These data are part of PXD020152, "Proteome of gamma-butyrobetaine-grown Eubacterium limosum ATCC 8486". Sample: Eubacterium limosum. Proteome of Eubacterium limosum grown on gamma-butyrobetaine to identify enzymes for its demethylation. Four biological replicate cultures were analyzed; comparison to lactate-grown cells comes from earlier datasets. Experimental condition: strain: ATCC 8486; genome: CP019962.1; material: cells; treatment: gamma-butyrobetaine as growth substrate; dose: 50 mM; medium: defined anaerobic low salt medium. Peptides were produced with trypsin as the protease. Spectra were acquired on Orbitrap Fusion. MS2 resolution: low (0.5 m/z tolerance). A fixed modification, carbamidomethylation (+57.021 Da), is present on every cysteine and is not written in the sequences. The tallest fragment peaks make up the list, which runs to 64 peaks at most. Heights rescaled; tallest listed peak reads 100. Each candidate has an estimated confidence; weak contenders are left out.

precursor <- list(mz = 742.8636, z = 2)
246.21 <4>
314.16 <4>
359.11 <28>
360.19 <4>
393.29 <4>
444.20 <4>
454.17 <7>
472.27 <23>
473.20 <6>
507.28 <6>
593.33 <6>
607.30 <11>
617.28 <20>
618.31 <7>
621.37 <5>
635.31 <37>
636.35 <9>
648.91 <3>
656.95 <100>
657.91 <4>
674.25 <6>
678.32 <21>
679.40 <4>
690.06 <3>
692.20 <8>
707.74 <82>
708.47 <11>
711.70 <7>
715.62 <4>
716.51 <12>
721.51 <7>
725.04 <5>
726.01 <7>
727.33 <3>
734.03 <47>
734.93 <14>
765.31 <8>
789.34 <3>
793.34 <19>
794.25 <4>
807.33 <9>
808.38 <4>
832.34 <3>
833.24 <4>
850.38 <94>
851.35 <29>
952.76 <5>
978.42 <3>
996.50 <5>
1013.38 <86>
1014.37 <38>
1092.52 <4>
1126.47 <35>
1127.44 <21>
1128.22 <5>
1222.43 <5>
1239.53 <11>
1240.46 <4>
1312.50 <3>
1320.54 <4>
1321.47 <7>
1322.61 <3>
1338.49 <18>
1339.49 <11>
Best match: TAWLYGDGNNFVK (0.99)
Modifications: none
Chemical formula: C69H97N17O20
Monoisotopic mass: 1483.7096 Da
Mass error: +2.1 ppm
Share of listed intensity explained: 81%
Bond coverage: 11 of 12
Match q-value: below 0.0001
Observed mass: 1483.713 Da
Order not fixed by the main ion series: T1-A2
Ions assigned:
246.21 <4> (y2+)
314.16 <4> (none)
359.11 <28> (b3+)
360.19 <4> (b3+ M+1)
393.29 <4> (y3+)
444.20 <4> (a4+)
454.17 <7> (b4-H2O+)
472.27 <23> (b4+)
473.20 <6> (b4+ M+1)
507.28 <6> (y4+)
593.33 <6> (none)
607.30 <11> (a5+)
617.28 <20> (b5-H2O+)
618.31 <7> (b5-H2O+ M+1)
621.37 <5> (y5+)
635.31 <37> (b5+)
636.35 <9> (b5+ M+1)
648.91 <3> (none)
656.95 <100> (y11++)
657.91 <4> (none)
674.25 <6> (b6-H2O+)
678.32 <21> (y6+)
679.40 <4> (y6+ M+1)
690.06 <3> (none)
692.20 <8> (b6+ or y12++)
707.74 <82> (none)
708.47 <11> (none)
711.70 <7> (none)
715.62 <4> (none)
716.51 <12> (none)
721.51 <7> (none)
725.04 <5> (none)
726.01 <7> (none)
727.33 <3> (none)
734.03 <47> (precursor-H2O++)
734.93 <14> (none)
765.31 <8> (none)
789.34 <3> (b7-H2O+)
793.34 <19> (y7+)
794.25 <4> (y7+ M+1)
807.33 <9> (b7+)
808.38 <4> (b7+ M+1)
832.34 <3> (y8-H2O+)
833.24 <4> (y8-NH3+)
850.38 <94> (y8+)
851.35 <29> (y8+ M+1)
952.76 <5> (none)
978.42 <3> (b9+)
996.50 <5> (y9-NH3+)
1013.38 <86> (y9+)
1014.37 <38> (y9+ M+1)
1092.52 <4> (b10+)
1126.47 <35> (y10+)
1127.44 <21> (y10+ M+1)
1128.22 <5> (none)
1222.43 <5> (b11-NH3+)
1239.53 <11> (b11+)
1240.46 <4> (b11+ M+1)
1312.50 <3> (y11+)
1320.54 <4> (b12-H2O+)
1321.47 <7> (b12-NH3+)
1322.61 <3> (b12-NH3+ M+1)
1338.49 <18> (b12+)
1339.49 <11> (b12+ M+1)